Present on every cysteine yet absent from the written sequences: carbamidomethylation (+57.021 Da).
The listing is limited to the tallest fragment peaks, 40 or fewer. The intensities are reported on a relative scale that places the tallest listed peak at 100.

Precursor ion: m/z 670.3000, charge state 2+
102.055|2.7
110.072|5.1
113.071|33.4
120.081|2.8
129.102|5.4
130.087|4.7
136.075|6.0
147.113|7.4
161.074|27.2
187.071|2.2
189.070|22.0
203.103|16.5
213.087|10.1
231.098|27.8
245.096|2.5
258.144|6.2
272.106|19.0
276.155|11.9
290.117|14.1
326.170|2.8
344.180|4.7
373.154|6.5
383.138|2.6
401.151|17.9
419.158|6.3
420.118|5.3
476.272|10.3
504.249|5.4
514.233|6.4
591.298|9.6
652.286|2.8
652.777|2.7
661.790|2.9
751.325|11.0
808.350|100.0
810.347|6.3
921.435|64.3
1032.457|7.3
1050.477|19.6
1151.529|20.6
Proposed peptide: GMTELGCDSIEK
Confidence: 0.99
Alternatives: none in contention
Molecular formula: C53H90N14O22S2
Precursor error: +4.4 ppm
Matched intensity: 84%
Bonds covered: 9 of 11
Taxon: Homo sapiens
Precursor neutral mass: 1338.585 Da
Labelled peaks: 147.113 -> y1 +K | 276.155 -> y2 +E | 476.272 -> y4 +SI | 591.298 -> y5 +D | 751.325 -> y6 +C | 808.350 -> y7 +G | 921.435 -> y8 +L | 1050.477 -> y9 +E | 1151.529 -> y10 +T | 189.070 -> b2 +GM | 290.117 -> b3 +T | 419.158 -> b4 +E | 129.102 -> y1-H2O | 130.087 -> y1-NH3 | 258.144 -> y2-H2O | 272.106 -> b3-H2O | 401.151 -> b4-H2O | 514.233 -> b5-H2O | 161.074 -> a2 | 661.790 -> parent-NH3^2 | 203.103 -> int TE-CO | 213.087 -> int TE-H2O | 231.098 -> int TE | 326.170 -> int TEL-H2O | 344.180 -> int TEL | 420.118 -> int GCDS | 102.055 -> immonium E

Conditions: The sample material stems from Homo sapiens. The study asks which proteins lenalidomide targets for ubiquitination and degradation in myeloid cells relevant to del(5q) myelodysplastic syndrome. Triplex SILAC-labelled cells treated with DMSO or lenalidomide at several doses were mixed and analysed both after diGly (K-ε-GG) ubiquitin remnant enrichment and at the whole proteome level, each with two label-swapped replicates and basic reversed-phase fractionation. Sample details: extract: diGly (K-epsilon-GG) ubiquitin remnant enrichment; method: triplex SILAC (light/medium/heavy), basic reversed-phase fractionation, Q Exactive; silac mix: light DMSO, medium lenalidomide 1 uM, heavy lenalidomide 10 uM; fraction: 1. Fragmentation method: HCD.